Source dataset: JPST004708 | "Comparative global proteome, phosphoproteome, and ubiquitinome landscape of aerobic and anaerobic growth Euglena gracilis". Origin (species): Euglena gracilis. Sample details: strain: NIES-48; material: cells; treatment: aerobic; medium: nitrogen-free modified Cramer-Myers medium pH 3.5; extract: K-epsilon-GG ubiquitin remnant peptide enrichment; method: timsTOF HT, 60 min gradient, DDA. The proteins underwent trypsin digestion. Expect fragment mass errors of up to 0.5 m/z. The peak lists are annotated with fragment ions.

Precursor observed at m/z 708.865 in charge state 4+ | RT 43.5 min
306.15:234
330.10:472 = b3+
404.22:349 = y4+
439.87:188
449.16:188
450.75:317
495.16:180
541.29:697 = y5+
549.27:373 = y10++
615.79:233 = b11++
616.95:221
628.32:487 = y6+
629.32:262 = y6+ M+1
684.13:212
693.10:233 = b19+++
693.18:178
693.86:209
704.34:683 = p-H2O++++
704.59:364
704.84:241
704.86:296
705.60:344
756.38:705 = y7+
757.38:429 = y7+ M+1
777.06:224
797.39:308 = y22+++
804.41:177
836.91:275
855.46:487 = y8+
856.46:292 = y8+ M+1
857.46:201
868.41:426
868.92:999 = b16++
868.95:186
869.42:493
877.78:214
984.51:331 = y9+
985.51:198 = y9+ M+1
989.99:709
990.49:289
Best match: EAEIKNGRLAM(+15.99)NGMFGLEVQSHVTGK (45%) or EAEIKNGRLAMNGM(+15.99)FGLEVQSHVTGK (40%)
The doubt is over which residue is modified.
Source protein: Light-harvesting complex I LH38 proteins (P08976) | Protein positions: 497-522